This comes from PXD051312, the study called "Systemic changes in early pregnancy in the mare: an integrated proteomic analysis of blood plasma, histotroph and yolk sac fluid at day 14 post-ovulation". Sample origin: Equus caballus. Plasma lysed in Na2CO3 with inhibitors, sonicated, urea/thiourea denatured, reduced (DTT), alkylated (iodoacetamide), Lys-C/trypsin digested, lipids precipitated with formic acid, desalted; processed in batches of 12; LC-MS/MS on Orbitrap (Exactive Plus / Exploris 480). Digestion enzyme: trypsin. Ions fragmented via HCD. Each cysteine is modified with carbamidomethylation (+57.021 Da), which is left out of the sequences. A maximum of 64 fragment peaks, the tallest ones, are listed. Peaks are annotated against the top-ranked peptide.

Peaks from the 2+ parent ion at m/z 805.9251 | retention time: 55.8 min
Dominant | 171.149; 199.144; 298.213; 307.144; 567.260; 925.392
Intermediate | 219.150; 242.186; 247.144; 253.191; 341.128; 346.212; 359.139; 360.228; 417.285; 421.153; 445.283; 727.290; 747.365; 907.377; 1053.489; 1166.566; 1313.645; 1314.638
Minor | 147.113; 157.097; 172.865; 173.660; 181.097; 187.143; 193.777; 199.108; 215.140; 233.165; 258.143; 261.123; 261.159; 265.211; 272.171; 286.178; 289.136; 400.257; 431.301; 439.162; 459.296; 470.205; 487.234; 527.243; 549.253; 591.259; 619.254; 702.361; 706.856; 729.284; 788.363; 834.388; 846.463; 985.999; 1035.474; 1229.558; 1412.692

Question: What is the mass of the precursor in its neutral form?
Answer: In daltons, 1609.836, from (m/z − 1.00728) × 2.

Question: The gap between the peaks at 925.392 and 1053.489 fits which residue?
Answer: Peak-to-peak difference 128.097; matches lysine (K), residue mass 128.095.

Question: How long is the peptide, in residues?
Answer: Its length is 13 residues.

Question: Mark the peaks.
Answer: y1 +K = 147.113 | y2 +C = 307.144 | y3 +Y = 470.205 | y4 +P = 567.260 | y5 +C = 727.290 | y7 +PT = 925.392 | y8 +K = 1053.489 | y8^2 = 527.243 | y9 +I = 1166.566 | y10 +F = 1313.645 | y11^2 +V = 706.856 | b2 +VV = 199.144 | b3 +V = 298.213 | b4 +F = 445.283 | y4-H2O = 549.253 | y7-H2O = 907.377 | y8-H2O = 1035.474 | a2 = 171.149 | a4 = 417.285 | int PT-H2O = 181.097 | int PT = 199.108 | int VF-CO = 219.150 | int FI-CO = 233.165 | int IK = 242.186 | int VF = 247.144 | int PY = 261.123 | int FI = 261.159 | int PTC-H2O = 341.128 | int VVF = 346.212 | int PTC = 359.139 | int VFI = 360.228 | int CPY = 421.153 | int VVFI = 459.296 | int KPTC = 487.234 | int PTCPY = 619.254 | y10 13C = 1314.638

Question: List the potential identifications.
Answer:
1) VVVFIKPTCPYCK - confident